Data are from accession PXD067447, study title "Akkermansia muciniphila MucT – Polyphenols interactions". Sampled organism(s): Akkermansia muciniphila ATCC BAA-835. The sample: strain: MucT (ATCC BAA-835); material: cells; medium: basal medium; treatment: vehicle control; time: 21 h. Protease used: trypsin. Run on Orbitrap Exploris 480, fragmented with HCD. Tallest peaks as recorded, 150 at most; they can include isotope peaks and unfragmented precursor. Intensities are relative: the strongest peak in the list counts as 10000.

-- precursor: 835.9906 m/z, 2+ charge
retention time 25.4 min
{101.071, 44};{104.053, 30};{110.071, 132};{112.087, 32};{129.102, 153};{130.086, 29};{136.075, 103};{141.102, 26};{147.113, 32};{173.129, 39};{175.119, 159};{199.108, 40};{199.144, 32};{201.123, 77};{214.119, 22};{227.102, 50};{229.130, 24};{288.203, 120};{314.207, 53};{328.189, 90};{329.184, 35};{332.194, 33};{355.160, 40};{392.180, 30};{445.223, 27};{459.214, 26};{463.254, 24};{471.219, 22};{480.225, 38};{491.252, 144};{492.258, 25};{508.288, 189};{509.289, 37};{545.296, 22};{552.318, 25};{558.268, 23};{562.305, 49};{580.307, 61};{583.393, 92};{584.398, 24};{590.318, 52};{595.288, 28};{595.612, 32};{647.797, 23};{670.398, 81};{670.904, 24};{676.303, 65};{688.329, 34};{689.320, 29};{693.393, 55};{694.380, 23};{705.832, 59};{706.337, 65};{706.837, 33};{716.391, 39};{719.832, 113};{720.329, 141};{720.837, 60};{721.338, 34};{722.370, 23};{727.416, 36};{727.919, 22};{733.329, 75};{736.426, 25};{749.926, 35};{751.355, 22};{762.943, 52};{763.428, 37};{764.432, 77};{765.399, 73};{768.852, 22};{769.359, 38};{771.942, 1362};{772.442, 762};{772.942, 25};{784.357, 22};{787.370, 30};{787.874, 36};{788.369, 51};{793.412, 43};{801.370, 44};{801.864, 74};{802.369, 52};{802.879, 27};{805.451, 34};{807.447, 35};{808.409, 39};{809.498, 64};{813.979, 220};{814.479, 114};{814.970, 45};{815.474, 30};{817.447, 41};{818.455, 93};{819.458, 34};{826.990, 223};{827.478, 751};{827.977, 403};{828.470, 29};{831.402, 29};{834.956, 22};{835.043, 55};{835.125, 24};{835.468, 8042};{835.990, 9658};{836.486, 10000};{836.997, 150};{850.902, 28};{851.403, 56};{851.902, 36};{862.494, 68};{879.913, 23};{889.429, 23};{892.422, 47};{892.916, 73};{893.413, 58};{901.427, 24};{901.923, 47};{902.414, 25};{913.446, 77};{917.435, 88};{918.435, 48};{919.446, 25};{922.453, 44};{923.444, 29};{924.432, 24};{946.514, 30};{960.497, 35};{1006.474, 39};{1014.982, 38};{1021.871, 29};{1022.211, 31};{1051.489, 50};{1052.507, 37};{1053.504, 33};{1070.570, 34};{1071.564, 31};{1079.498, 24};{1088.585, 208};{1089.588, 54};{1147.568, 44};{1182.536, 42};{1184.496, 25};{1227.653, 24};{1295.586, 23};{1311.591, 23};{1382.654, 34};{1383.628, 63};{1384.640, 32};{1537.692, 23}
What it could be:
  TVLLRPELFNRGGAK (confidence 0.99)
Modifications: none
Error: +2.3 ppm
Bond coverage: 7 of 14
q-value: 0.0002
Precursor neutral mass: 1669.967 Da
Fragment ions: y1 = 147.11 | y4 = 332.19 | y8 = 862.49 | y10 = 1088.59 | b2 = 201.12 | b3 = 314.21 | b5 = 583.39 | b7 = 809.50 | b11²⁺ = 670.40 | b13²⁺ = 727.42 | b14²⁺ = 762.94 | y1-H2O = 129.10 | y1-NH3 = 130.09 | y10-H2O = 1070.57 | y11-NH3 = 1227.65 | a2 = 173.13 | precursor-H2O²⁺ = 826.99 | precursor-NH3²⁺ = 827.48 | precursor²⁺ = 835.99 | imm R-NH3 = 112.09 | b5+i = 584.40 | b11²⁺+i = 670.90 | b13²⁺+i = 727.92 | precursor-NH3²⁺+i = 827.98 | precursor²⁺+i = 836.49 | y10-H2O+i = 1071.56 | y10+i = 1089.59
Another precursor seems to contribute: GVNRHESHPETGHYVTPEQMEEEVRMMK/4 at m/z 835.13, with y6 = 793.41 | b8 = 917.44 | y7 = 922.45 | y8 = 1051.49 | y9 = 1182.54